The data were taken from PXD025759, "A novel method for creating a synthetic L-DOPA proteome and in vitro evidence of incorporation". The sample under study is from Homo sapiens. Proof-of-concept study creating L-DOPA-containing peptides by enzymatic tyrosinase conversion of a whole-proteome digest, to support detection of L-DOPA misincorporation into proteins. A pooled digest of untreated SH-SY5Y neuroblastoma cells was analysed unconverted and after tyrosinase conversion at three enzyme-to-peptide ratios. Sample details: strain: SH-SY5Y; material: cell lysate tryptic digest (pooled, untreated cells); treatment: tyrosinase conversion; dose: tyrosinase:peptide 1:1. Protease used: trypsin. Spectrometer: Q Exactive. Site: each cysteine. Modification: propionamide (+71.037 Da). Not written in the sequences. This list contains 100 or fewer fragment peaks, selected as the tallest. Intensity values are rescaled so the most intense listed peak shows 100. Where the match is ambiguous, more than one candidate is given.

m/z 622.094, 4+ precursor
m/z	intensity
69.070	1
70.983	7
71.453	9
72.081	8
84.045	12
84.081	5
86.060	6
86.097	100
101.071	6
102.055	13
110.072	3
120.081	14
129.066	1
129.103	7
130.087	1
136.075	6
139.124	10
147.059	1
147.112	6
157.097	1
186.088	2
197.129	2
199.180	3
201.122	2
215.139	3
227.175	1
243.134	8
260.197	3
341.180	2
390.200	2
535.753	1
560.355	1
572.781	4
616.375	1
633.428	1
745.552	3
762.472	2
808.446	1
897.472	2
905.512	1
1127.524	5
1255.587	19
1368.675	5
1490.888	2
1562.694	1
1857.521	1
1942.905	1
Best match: KPLHYAADCGQLEILEFLLLK 90%
Modifications: only the fixed ones; Calculated monoisotopic mass: 2484.3451 Da; Explained intensity: 77%; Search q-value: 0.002; Precursor neutral mass: 2484.347 Da; Order taken from the database: K1-C9, E13-L15, F17-L19
Matched peaks: {"E-H2O immonium": 84.045, "K-NH3 immonium": 84.081, "L/I immonium": 86.097, "Q immonium": 101.071, "E immonium": 102.055, "H immonium": 110.072, "F immonium": 120.081, "y1-H2O": 129.103, "y1-NH3": 130.087, "Y immonium": 136.075, "y1": 147.112, "GQ internal": 186.088, "IL-CO internal": 199.180, "LE-CO internal": 215.139, "IL internal": 227.175, "LE internal": 243.134, "y2": 260.197, "LEF internal": 390.200, "b9^2+": 535.753, "y5": 633.428, "y6": 762.472, "b10": 1127.524, "b11": 1255.587, "b12": 1368.675}